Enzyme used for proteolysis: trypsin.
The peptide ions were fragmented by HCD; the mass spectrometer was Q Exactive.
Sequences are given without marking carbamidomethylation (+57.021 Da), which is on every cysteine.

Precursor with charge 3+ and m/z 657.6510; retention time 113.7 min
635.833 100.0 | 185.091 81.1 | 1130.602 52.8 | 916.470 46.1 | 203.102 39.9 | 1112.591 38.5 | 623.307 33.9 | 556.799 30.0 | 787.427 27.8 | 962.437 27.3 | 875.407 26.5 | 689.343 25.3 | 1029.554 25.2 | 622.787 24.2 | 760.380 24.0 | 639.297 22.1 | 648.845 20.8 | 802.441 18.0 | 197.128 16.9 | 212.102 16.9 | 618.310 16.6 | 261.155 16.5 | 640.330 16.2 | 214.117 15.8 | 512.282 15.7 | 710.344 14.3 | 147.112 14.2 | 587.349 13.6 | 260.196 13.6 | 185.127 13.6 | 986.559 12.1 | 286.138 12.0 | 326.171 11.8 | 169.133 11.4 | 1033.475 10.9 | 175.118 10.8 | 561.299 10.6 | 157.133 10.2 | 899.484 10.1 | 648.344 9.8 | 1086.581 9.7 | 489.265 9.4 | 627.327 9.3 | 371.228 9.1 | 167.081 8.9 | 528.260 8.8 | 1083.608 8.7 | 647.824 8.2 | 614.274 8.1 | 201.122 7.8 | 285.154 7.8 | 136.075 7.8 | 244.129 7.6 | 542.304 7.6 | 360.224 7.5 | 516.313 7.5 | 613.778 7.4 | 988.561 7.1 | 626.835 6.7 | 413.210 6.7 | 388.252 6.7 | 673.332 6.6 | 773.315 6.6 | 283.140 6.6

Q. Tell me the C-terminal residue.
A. The residue is lysine (K).

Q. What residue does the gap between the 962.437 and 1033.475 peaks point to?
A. gap=71.038; residue=alanine (A); residue mass=71.037

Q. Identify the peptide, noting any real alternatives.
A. VNANIGASPNASDAAEEVNK (prob. 99%)

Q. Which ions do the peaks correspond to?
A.
ion	m/z
y1	147.112
b2	214.117
y2-NH3	244.129
y2	261.155
internal PNA	283.140
b3	285.154
y3	360.224
internal NANI	413.210
y4	489.265
b5	512.282
y12-H2O++	613.778
y12-NH3++	614.274
y5	618.310
y12++	622.787
b7-NH3	623.307
y6	689.343
b8-NH3	710.344
y7	760.380
y8	875.407
y9	962.437
y10	1033.475

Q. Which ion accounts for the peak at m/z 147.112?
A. m/z 147.112 represents y1, namely the last residue (K), charge 1+.

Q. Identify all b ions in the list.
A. b2, b3 and b5.

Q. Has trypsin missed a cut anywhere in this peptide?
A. No, none.

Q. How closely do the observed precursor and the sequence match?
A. Theory gives m/z 657.6520; the error is then -1.5 ppm.